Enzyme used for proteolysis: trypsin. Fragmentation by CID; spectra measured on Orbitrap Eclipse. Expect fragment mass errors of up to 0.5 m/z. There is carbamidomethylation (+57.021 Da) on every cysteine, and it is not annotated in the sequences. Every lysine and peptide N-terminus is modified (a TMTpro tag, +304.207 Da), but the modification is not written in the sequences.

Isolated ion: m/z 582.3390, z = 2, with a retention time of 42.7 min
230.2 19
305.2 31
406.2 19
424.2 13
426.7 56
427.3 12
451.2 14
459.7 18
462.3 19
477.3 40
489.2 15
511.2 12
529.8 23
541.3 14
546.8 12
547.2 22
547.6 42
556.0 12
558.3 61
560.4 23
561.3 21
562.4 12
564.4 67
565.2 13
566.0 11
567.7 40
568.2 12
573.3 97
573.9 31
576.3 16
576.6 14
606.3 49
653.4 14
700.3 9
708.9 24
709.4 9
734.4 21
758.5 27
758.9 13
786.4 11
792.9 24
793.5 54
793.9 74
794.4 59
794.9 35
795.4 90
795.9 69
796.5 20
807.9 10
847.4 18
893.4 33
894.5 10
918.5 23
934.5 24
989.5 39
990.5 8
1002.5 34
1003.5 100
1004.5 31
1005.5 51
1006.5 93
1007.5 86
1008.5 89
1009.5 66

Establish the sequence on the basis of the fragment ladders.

The precursor sits at m/z 582.3390 with charge 2+, so the neutral mass is 1162.663 Da.

b ladder as read from the N-terminus, with a proton (1.007) as the base:
b1 406.2: +405.2 = T with the terminal +304.21
b2 477.3: +71.1 = A
b3 606.3: +129.0 = E
b(n) 734.4: +128.1 = tentatively Q, or A + G, order unknown
b(n) 847.4: +113.0 = L/I
b(n) 918.5: +71.1 = A
b(n) 989.5: +71.0 = A
Beyond the last b ion, up to the whole peptide (MH+, less water): 156.2 = R

Together the steps give TAE<gap 128.1>LAAR, with each open stretch written as its mass. L stands for leucine or isoleucine, which have the same mass.

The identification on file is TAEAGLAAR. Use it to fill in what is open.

- AG: calculated 128.059, observed 128.1
The peptide's calculated mass is 1162.663 Da.

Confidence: confident, 99%
Ion assignments: 406.2 (b1) | 477.3 (b2) | 541.3 (y6-NH3) | 558.3 (y6) | 573.3 (p-H2O^2) | 606.3 (b3) | 734.4 (b5) | 758.5 (y8) | 847.4 (b6) | 918.5 (b7) | 989.5 (b8) | 990.5 (b8+i)